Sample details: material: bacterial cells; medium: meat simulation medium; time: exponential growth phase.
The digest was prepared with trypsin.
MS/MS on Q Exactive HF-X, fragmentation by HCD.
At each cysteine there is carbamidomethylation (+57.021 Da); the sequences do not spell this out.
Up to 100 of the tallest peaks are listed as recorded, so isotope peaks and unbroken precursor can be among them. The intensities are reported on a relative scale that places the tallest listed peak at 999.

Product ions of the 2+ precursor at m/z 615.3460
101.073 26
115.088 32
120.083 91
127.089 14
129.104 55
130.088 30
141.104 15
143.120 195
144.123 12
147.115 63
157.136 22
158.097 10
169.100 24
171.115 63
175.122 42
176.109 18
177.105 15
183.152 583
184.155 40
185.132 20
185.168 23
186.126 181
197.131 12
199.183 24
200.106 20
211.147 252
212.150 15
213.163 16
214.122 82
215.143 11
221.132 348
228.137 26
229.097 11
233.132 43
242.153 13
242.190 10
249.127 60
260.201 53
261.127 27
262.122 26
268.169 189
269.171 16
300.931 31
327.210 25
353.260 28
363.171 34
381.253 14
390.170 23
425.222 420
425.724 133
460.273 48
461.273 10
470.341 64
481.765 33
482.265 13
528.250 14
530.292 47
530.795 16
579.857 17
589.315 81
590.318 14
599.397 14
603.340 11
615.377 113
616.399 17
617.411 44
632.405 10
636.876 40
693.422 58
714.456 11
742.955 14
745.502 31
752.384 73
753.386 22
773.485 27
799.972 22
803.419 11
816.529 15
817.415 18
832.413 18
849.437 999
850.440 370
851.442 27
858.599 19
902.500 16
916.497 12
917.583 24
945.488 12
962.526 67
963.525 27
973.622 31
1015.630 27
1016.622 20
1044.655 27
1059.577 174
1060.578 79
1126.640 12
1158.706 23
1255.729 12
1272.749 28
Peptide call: GLPLPYEWVR
Confidence: 99%
Elemental formula: C60H88N14O14; Mass error: +13.8 ppm; Intensity explained: 65%; Bonds covered: 7 of 9; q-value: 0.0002; Order not shown by the fragments: G1-L2, W8-V9
Assigned peaks: a2 (143.120) | a2 isotope (144.123) | y1-NH3 (158.097) | b2 (171.115) | y1 (175.122) | int. LP-CO (183.152) | int. LP-CO isotope (184.155) | int. LP (211.147) | int. LP isotope (212.150) | int. PY-CO (233.132) | int. PY (261.127) | b3 (268.169) | b3 isotope (269.171) | a4 (353.260) | b4 (381.253) | int. PYE (390.170) | y6++ (425.222) | y6++ isotope (425.724) | y3 (460.273) | y3 isotope (461.273) | y7++ (481.765) | y7++ isotope (482.265) | y8++ (530.292) | y8++ isotope (530.795) | y4 (589.315) | y4 isotope (590.318) | y5 (752.384) | y5 isotope (753.386) | y6-NH3 (832.413) | y6 (849.437) | y6 isotope (850.440) | y6 2nd isotope (851.442) | y7-NH3 (945.488) | y7 (962.526) | y7 isotope (963.525) | y8 (1059.577) | y8 isotope (1060.578)